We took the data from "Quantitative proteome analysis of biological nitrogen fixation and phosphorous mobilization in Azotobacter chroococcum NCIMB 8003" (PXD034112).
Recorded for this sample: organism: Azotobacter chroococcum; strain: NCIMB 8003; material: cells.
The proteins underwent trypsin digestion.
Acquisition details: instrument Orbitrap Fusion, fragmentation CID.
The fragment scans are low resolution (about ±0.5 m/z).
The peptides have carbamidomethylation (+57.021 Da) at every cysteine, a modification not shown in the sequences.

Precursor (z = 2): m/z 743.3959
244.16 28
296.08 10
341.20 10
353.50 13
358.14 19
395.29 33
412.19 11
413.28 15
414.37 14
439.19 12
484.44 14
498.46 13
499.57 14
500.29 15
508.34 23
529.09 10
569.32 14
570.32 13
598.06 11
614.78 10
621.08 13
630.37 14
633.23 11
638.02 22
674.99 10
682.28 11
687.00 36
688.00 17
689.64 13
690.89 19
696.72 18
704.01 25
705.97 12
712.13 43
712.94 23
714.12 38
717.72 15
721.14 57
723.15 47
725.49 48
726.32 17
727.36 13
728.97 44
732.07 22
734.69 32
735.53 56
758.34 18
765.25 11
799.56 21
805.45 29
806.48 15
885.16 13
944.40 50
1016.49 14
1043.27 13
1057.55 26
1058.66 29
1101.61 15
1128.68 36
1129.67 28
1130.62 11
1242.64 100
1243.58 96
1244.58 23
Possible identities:
* RAQAMEAWLANPK - secure, 99%
PTMs: none
Theoretical neutral mass: 1484.7558 Da
Error: +14.4 ppm
Matched intensity: 32%
Cleavages seen: 7 of 12
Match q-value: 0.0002
Neutral mass: 1484.777 Da
Identified fragments: 244.16 (y(2) +PK); 358.14 (y(3) +N); 799.56 (y(7)); 1130.62 (y(10) +AME); 758.34 (b(7)); 944.40 (b(8) +W); 1057.55 (b(9) +L); 1128.68 (b(10) +A); 1242.64 (b(11) +N); 341.20 (y(3)-NH3); 412.19 (y(4)-NH3); 734.69 (precursor-H2O^2+); 1129.67 (b(10) M+1); 1243.58 (b(11) M+1)